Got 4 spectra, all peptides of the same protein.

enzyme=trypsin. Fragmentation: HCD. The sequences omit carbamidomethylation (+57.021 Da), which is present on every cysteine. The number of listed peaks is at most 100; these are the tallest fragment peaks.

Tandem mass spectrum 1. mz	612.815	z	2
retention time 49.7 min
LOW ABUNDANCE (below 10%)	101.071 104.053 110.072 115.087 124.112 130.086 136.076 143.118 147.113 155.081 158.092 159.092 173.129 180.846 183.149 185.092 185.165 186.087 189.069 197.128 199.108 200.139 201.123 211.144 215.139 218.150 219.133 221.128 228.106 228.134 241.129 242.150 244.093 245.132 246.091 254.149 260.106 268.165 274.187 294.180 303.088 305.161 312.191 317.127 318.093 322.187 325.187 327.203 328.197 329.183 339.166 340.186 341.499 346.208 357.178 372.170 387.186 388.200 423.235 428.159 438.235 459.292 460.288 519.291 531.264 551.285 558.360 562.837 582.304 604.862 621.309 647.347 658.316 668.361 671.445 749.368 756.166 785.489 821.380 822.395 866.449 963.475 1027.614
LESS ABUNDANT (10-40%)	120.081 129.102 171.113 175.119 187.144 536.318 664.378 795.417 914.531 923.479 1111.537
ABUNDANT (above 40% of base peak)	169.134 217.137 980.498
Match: LMGGAMQLTFR, probability 99%
Annotation: 175.12 -> y(1); 322.19 -> y(2); 423.24 -> y(3); 536.32 -> y(4); 664.38 -> y(5); 795.42 -> y(6); 866.45 -> y(7); 923.48 -> y(8); 980.50 -> y(9); 1111.54 -> y(10); 245.13 -> b(2); 158.09 -> y(1)-NH3; 305.16 -> y(2)-NH3; 519.29 -> y(4)-NH3; 647.35 -> y(5)-NH3; 963.48 -> y(9)-NH3; 217.14 -> a(2); 186.09 -> int(GGA); 187.14 -> int(LT-CO); 189.07 -> int(MG); 197.13 -> int(LT-H2O); 215.14 -> int(LT); 242.15 -> int(QL); 246.09 -> int(MGG); 260.11 -> int(MQ); 317.13 -> int(MGGA); 101.07 -> imm(Q); 104.05 -> imm(M); 120.08 -> imm(F)

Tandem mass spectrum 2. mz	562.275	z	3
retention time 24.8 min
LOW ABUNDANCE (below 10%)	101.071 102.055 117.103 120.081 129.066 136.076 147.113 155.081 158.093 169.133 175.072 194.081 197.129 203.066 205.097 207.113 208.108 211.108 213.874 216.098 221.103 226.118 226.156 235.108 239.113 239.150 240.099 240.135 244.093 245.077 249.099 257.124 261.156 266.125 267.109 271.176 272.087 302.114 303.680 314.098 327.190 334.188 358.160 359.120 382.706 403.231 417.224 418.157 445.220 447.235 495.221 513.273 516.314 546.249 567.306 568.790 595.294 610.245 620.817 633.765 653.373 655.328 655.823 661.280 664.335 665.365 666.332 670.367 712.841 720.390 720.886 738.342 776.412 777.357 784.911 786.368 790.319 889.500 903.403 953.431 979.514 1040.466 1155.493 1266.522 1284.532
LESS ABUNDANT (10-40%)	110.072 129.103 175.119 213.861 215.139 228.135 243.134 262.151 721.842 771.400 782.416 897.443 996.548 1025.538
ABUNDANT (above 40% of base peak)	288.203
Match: LEDSSQKDEHLDIR, probability 99%
Annotation: 175.12 -> y(1); 288.20 -> y(2); 403.23 -> y(3); 516.31 -> y(4); 653.37 -> y(5); 327.19 -> y(5) 2+; 782.42 -> y(6); 897.44 -> y(7); 1025.54 -> y(8); 513.27 -> y(8) 2+; 620.82 -> y(10) 2+; 664.34 -> y(11) 2+; 721.84 -> y(12) 2+; 786.37 -> y(13) 2+; 243.13 -> b(2); 358.16 -> b(3); 903.40 -> b(8); 158.09 -> y(1)-NH3; 271.18 -> y(2)-NH3; 382.71 -> y(6)-H2O 2+; 568.79 -> y(9)-NH3 2+; 655.33 -> y(11)-H2O 2+; 655.82 -> y(11)-NH3 2+; 712.84 -> y(12)-H2O 2+; 777.36 -> y(13)-H2O 2+; 215.14 -> a(2); 175.07 -> int(SS); 203.07 -> int(DS); 216.10 -> int(SQ); 239.11 -> int(EH-CO); 245.08 -> int(ED); 249.10 -> int(EH-H2O); 267.11 -> int(EH); 418.16 -> int(DSSQ); 495.22 -> int(DEHL); 101.07 -> imm(Q); 102.06 -> imm(E); 110.07 -> imm(H)

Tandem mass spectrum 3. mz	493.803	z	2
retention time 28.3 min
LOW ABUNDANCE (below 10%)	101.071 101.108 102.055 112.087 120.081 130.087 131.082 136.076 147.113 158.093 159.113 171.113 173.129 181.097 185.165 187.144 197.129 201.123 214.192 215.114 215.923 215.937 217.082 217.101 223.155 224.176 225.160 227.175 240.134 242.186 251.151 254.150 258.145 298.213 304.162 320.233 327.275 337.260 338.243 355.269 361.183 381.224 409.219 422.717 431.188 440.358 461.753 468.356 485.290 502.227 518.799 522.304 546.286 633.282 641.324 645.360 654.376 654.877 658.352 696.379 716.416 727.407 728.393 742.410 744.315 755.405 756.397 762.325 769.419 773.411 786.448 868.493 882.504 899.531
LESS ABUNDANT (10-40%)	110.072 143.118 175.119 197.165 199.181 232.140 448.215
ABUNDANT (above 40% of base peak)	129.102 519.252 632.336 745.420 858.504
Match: KLLLASEGR, probability 99%
Annotation: 175.12 -> y(1); 232.14 -> y(2); 361.18 -> y(3); 448.22 -> y(4); 519.25 -> y(5); 632.34 -> y(6); 745.42 -> y(7); 858.50 -> y(8); 242.19 -> b(2); 355.27 -> b(3); 468.36 -> b(4); 158.09 -> y(1)-NH3; 215.11 -> y(2)-NH3; 431.19 -> y(4)-NH3; 502.23 -> y(5)-NH3; 727.41 -> y(7)-H2O; 728.39 -> y(7)-NH3; 224.18 -> b(2)-H2O; 225.16 -> b(2)-NH3; 337.26 -> b(3)-H2O; 338.24 -> b(3)-NH3; 101.11 -> a(1); 214.19 -> a(2); 327.28 -> a(3); 440.36 -> a(4); 485.29 -> precursor-NH3 2+; 199.18 -> int(LL-CO); 217.08 -> int(SE); 227.18 -> int(LL); 298.21 -> int(LLA); 102.06 -> imm(E); 112.09 -> imm(R-NH3)

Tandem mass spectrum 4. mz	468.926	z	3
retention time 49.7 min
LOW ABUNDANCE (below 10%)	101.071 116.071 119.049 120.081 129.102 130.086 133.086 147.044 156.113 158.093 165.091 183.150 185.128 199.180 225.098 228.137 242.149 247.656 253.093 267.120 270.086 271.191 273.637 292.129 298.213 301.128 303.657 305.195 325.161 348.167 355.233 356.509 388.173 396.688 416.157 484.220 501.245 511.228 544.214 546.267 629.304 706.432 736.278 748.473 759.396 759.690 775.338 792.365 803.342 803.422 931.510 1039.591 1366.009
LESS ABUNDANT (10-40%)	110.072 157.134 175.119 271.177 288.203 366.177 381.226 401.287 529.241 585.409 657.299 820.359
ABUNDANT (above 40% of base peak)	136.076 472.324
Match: LDHYQYLALLR, probability 99%
Annotation: 175.12 -> y(1); 288.20 -> y(2); 401.29 -> y(3); 472.32 -> y(4); 585.41 -> y(5); 748.47 -> y(6); 1039.59 -> y(8); 366.18 -> b(3); 529.24 -> b(4); 657.30 -> b(5); 820.36 -> b(6); 158.09 -> y(1)-NH3; 271.18 -> y(2)-NH3; 348.17 -> b(3)-H2O; 511.23 -> b(4)-H2O; 803.34 -> b(6)-NH3; 501.25 -> a(4); 629.30 -> a(5); 792.37 -> a(6); 157.13 -> int(LA-CO); 185.13 -> int(LA); 225.10 -> int(DH-CO); 253.09 -> int(DH); 292.13 -> int(YQ); 298.21 -> int(LAL); 301.13 -> int(HY); 416.16 -> int(DHY); 544.21 -> int(DHYQ); 101.07 -> imm(Q); 110.07 -> imm(H); 136.08 -> imm(Y)

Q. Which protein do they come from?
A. Bridge-like lipid transfer protein family member 3A (BLTP3A, Q6BDS2, Homo sapiens).

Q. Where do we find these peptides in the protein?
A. LMGGAMQLTFR (351-361), LEDSSQKDEHLDIR (569-582), KLLLASEGR (741-749), LDHYQYLALLR (830-840).

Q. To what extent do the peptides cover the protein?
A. A total of 45 of 1440 residues (3%).